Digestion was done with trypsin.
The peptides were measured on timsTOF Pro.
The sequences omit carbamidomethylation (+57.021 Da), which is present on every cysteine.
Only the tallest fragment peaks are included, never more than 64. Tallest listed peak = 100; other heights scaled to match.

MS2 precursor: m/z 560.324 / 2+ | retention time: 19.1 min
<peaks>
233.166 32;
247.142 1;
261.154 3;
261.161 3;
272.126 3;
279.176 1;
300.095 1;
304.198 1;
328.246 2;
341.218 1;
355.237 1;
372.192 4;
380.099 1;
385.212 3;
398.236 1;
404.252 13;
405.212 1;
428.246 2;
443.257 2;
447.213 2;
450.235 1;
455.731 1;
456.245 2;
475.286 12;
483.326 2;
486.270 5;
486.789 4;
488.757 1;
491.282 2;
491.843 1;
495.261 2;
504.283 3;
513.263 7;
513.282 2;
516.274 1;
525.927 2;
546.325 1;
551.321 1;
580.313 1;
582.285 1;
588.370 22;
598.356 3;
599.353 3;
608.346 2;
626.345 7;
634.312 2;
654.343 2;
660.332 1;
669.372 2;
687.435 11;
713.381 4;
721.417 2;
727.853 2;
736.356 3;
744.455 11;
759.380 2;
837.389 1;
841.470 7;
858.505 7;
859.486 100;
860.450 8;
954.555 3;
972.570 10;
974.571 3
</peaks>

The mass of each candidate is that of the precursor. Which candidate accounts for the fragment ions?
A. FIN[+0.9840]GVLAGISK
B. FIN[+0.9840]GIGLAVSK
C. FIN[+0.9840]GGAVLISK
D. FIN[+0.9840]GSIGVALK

A = FIN[+0.9840]GVLAGISK. Number of matched b and y ions: 9 for A, 7 for B, 7 for C and 7 for D.

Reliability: 0.99
Matched peaks: 404.252 (y_4) | 475.286 (y_5) | 588.370 (y_6) | 687.435 (y_7) | 744.455 (y_8) | 859.486 (y_9) | 972.570 (y_10) | 486.789 (y_10++) | 261.161 (b_2) | 841.470 (y_9-H2O) | 954.555 (y_10-H2O) | 233.166 (a_2) | 551.321 (precursor-H2O++) | 272.126 (internal N[+0.9840]GV) | 341.218 (internal GVLA)